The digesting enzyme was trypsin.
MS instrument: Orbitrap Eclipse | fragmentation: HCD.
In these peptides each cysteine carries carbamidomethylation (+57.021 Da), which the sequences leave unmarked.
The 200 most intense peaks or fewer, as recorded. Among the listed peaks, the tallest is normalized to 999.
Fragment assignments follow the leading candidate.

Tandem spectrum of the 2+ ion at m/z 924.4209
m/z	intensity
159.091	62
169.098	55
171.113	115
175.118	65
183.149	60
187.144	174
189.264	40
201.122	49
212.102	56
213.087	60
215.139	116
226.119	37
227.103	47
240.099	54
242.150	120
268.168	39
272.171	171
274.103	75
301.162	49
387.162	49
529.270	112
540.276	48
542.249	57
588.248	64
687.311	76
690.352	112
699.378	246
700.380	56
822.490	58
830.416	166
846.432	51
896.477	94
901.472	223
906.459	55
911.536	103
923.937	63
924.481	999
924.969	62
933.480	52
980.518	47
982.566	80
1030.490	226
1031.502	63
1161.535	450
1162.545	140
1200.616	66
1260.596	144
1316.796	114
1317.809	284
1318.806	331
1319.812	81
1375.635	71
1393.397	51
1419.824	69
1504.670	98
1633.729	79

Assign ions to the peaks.
175.118 y1 +R, 272.171 y2 +P, 529.270 y4 +QE, 699.378 y6 +GI, 830.416 y7 +M, 1030.490 y9 +EA, 1161.535 y10 +M, 1260.596 y11 +V, 1375.635 y12 +D, 1504.670 y13 +E, 1633.729 y14 +E, 215.139 b2 +TL, 588.248 b5 +EED, 687.311 b6 +V, 187.144 a2, 171.113 int. GI, 227.103 int. EP, 242.150 int. IQ, 700.380 y6 M+1, 1031.502 y9 M+1, 1162.545 y10 M+1

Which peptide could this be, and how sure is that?
1) TLEEDVMEAMGIQEPR | 90%

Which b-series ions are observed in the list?
b2, b5 and b6.

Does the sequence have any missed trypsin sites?
Count: 0.